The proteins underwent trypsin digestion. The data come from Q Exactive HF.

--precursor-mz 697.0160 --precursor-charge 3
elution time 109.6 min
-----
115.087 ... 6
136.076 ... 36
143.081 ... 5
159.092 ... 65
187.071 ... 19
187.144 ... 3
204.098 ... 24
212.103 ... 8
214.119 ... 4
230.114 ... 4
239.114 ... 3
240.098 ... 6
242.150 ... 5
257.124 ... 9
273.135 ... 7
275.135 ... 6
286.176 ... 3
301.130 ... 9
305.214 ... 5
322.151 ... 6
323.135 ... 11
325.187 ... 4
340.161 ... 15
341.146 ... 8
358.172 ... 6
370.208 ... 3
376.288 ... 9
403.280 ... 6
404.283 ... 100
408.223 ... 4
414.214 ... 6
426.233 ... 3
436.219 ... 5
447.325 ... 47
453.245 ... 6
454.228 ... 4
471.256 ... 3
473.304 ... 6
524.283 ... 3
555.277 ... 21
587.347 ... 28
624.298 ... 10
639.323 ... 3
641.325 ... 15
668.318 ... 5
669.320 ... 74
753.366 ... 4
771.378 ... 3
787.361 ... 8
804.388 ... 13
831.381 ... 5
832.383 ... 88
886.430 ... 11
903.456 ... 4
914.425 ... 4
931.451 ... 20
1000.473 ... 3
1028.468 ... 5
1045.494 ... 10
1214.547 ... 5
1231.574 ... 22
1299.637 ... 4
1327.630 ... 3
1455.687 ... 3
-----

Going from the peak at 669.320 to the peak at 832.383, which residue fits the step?
A residue mass of 163.063, that of tyrosine (Y), matches the observed gap of 163.063.

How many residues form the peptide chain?
15 residues.

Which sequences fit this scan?
[TMTpro]-VC[Trioxidation]NYVNWIQQTIAAN [0.90]

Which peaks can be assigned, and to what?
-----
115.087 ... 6 AA-28 internal
136.076 ... 36 Imm-Y
143.081 ... 5 AA internal
159.092 ... 65 Imm-W
187.071 ... 19 y2-17
187.144 ... 3 unassigned
204.098 ... 24 y2
212.103 ... 8 QT-18 internal
214.119 ... 4 VN internal
230.114 ... 4 QT internal
239.114 ... 3 unassigned
240.098 ... 6 unassigned
242.150 ... 5 IQ internal
257.124 ... 9 y3-18
273.135 ... 7 NW-28 internal
275.135 ... 6 y3
286.176 ... 3 TIA internal
301.130 ... 9 NW internal
305.214 ... 5 tag ion
322.151 ... 6 unassigned
323.135 ... 11 unassigned
325.187 ... 4 unassigned
340.161 ... 15 QQT-18 internal
341.146 ... 8 unassigned
358.172 ... 6 QQT internal
370.208 ... 3 y4-18
376.288 ... 9 a1
403.280 ... 6 unassigned
404.283 ... 100 b1
408.223 ... 4 unassigned
414.214 ... 6 NWI internal
426.233 ... 3 unassigned
436.219 ... 5 unassigned
447.325 ... 47 unassigned
453.245 ... 6 unassigned
454.228 ... 4 unassigned
471.256 ... 3 y5-18
473.304 ... 6 unassigned
524.283 ... 3 unassigned
555.277 ... 21 b2
587.347 ... 28 unassigned
624.298 ... 10 unassigned
639.323 ... 3 unassigned
641.325 ... 15 a3
668.318 ... 5 unassigned
669.320 ... 74 b3
753.366 ... 4 unassigned
771.378 ... 3 unassigned
787.361 ... 8 unassigned
804.388 ... 13 a4
831.381 ... 5 unassigned
832.383 ... 88 b4
886.430 ... 11 unassigned
903.456 ... 4 a5
914.425 ... 4 b5-17
931.451 ... 20 b5
1000.473 ... 3 unassigned
1028.468 ... 5 b6-17
1045.494 ... 10 b6
1214.547 ... 5 b7-17
1231.574 ... 22 b7
1299.637 ... 4 unassigned
1327.630 ... 3 b8-17
1455.687 ... 3 b9-17
-----